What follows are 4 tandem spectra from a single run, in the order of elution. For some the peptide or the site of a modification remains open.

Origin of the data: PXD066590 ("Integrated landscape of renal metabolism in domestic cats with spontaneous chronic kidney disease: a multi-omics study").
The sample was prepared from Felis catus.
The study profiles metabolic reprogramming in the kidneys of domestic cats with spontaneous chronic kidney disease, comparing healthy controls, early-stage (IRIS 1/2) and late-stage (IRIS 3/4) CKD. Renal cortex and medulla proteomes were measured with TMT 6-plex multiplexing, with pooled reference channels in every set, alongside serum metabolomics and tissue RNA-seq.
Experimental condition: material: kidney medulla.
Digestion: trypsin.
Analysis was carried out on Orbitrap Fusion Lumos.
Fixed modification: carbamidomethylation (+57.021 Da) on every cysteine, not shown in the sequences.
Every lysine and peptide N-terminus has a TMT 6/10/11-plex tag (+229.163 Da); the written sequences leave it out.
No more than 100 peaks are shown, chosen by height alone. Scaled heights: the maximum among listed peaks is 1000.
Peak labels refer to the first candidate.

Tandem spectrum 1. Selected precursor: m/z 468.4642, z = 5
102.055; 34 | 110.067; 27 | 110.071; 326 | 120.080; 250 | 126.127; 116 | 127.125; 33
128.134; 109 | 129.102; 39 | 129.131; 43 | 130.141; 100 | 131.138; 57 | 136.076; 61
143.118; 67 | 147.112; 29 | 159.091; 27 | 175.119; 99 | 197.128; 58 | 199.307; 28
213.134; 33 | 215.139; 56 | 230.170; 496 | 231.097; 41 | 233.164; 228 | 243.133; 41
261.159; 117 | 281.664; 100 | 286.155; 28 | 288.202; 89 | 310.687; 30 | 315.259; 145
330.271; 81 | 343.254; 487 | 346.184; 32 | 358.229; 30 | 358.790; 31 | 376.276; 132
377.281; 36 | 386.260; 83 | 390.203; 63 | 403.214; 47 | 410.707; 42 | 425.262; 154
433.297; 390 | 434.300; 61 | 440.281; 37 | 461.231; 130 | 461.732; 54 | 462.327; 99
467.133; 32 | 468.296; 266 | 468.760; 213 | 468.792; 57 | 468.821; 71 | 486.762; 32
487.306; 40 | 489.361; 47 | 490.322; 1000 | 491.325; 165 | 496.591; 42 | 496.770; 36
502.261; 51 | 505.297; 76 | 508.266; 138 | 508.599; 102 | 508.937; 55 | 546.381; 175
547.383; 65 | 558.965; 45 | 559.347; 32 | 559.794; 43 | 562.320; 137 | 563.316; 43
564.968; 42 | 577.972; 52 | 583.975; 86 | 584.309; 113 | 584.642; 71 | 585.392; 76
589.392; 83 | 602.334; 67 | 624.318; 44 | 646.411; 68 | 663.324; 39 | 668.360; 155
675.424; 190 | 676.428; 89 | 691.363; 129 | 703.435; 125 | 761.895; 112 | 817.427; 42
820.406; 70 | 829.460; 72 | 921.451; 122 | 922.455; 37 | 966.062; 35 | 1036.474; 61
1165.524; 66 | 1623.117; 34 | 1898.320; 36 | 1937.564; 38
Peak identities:
  175.119 y(1)
  288.202 y(2)
  425.262 y(3)
  213.134 y(3)^2
  562.320 y(4)
  281.664 y(4)^2
  691.363 y(5)
  346.184 y(5)^2
  820.406 y(6)
  410.707 y(6)^2
  921.451 y(7)
  461.231 y(7)^2
  1036.474 y(8)
  1165.524 y(9)
  761.895 y(10)^2
  508.266 y(10)^3
  564.968 y(12)^3
  583.975 y(13)^3
  343.254 b(1)
  490.322 b(2)
  589.392 b(3)
  646.411 b(4)
  703.435 b(5)
  315.259 a(1)
  462.327 a(2)
  231.097 int(TE)
  487.306 int(KE)
  585.392 int(GGIK)
  602.334 int(KED)
  102.055 immonium E
  110.071 immonium H
  120.080 immonium F
  230.170 tag ion
  126.127 reporter
  127.125 reporter
  128.134 reporter
  129.131 reporter
  130.141 reporter
  131.138 reporter
  461.732 y(7)^2 M+1
  491.325 b(2) M+1
  508.599 y(10)^3 M+1
  508.937 y(10)^3 M+2
  584.309 y(13)^3 M+1
  584.642 y(13)^3 M+2
  922.455 y(7) M+1
Hits: {"LFVGGIKEDTEEHHLR": "low", "IFVGGIKEDTEEHHLR": "low"}
Leucine and isoleucine cannot be told apart here.

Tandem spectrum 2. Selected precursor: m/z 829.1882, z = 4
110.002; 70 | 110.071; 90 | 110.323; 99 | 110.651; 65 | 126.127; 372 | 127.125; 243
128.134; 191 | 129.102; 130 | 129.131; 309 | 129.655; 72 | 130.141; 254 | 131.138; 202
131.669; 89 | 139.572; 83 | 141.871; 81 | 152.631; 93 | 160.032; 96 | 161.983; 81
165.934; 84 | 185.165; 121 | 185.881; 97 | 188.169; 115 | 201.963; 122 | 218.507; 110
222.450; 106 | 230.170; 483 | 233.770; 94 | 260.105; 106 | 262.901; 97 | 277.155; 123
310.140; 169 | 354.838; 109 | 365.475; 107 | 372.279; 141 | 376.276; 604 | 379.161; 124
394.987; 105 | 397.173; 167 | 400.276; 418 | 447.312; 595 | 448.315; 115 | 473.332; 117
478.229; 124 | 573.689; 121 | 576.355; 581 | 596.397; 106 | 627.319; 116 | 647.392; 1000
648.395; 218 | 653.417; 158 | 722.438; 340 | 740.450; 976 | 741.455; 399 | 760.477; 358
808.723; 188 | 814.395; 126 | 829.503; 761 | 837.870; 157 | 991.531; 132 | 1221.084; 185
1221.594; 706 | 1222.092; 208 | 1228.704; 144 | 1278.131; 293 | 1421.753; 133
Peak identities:
  376.276 y(1)
  447.312 y(2)
  576.355 y(3)
  647.392 y(4)
  760.477 y(5)
  400.276 b(2)
  596.397 b(4)
  653.417 b(5)
  740.450 b(6)
  1221.084 b(22)^2
  814.395 b(22)^3
  722.438 b(6)-H2O
  372.279 a(2)
  310.140 int(PPD)
  397.173 int(SPPD)
  110.071 immonium H
  230.170 tag ion
  126.127 reporter
  127.125 reporter
  128.134 reporter
  129.131 reporter
  130.141 reporter
  131.138 reporter
  448.315 y(2) M+1
  648.395 y(4) M+1
  741.455 b(6) M+1
Hits: {"GLPVGSPPDSVVSPHHTSEDSELIAEAK": "fairly high"}

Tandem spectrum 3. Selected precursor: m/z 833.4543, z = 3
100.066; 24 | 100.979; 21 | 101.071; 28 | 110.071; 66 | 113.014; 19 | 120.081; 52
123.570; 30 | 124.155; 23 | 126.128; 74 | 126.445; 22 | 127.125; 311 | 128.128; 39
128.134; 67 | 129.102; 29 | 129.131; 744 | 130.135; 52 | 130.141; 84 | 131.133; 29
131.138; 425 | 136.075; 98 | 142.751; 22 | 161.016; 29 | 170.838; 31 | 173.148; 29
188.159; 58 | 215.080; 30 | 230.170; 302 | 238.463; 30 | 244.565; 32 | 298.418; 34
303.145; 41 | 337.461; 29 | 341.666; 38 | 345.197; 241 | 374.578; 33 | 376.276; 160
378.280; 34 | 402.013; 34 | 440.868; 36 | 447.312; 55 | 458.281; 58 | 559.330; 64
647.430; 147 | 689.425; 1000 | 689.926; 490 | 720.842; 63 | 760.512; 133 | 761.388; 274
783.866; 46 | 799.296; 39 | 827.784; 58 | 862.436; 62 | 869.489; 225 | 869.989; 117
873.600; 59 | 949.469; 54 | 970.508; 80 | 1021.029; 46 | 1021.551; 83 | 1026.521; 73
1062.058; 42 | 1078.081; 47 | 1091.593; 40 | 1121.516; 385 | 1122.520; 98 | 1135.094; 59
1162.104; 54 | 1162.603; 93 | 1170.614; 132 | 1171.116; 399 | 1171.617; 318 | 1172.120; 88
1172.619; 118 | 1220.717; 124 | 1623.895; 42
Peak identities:
  376.276 y(1)
  447.312 y(2)
  647.430 y(4)
  760.512 y(5)
  873.600 y(6)
  689.425 y(10)^2
  869.489 y(14)^2
  345.197 b(1)
  458.281 b(2)
  559.330 b(3)
  761.388 b(5)
  862.436 b(6)
  949.469 b(7)
  1121.516 b(9)
  720.842 b(11)^2
  1026.521 b(17)^2
  827.784 parent-NH3^3
  136.075 immonium Y
  230.170 tag ion
  126.128 reporter
  127.125 reporter
  128.128 reporter
  128.134 reporter
  129.131 reporter
  130.135 reporter
  130.141 reporter
  131.133 reporter
  131.138 reporter
  689.926 y(10)^2 M+1
  869.989 y(14)^2 M+1
  1122.520 b(9) M+1
Hits: {"DITSDTSGDYRNALLSLAK": "high"}

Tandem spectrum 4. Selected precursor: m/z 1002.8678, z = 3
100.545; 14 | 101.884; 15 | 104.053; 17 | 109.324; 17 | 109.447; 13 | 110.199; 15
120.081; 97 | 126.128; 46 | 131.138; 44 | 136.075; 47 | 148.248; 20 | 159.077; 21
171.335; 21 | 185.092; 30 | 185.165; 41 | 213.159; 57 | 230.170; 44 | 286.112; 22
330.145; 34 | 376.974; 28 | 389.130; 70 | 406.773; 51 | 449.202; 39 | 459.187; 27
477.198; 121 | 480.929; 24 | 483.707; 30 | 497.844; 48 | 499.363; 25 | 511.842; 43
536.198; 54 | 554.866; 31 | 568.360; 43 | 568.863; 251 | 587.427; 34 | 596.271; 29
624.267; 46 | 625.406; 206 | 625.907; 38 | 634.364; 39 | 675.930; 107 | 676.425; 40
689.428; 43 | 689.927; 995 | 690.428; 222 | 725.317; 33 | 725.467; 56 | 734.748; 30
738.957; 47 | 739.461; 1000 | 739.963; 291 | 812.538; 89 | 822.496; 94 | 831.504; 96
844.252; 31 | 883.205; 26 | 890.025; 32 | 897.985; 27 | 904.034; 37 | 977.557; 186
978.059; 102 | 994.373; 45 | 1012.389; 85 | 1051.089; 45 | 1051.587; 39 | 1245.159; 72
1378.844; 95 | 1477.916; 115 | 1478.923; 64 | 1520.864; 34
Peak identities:
  587.427 b(1)
  812.538 b(4)
  406.773 b(4)^2
  511.842 b(6)^2
  568.863 b(7)^2
  625.406 b(8)^2
  1378.844 b(9)
  689.927 b(9)^2
  1477.916 b(10)
  739.461 b(10)^2
  831.504 b(12)^2
  977.557 b(14)^2
  1051.089 b(15)^2
  1245.159 b(19)^2
  822.496 b(12)-H2O^2
  904.034 b(13)-H2O^2
  159.077 int(TG)
  185.092 int(PS)
  185.165 int(VI-CO)
  213.159 int(VI)
  389.130 int(TGDD)
  477.198 int(PSYE)
  624.267 int(PSYEF)
  725.317 int(PSYEFT)
  104.053 immonium M
  120.081 immonium F
  136.075 immonium Y
  230.170 tag ion
  126.128 reporter
  131.138 reporter
  625.907 b(8)^2 M+1
  690.428 b(9)^2 M+1
  739.963 b(10)^2 M+1
  978.059 b(14)^2 M+1
  1051.587 b(15)^2 M+1
  1478.923 b(10) M+1
Hits: {"KGPAPLNLEVPSYEFTGDDMVIVG": "fairly high"}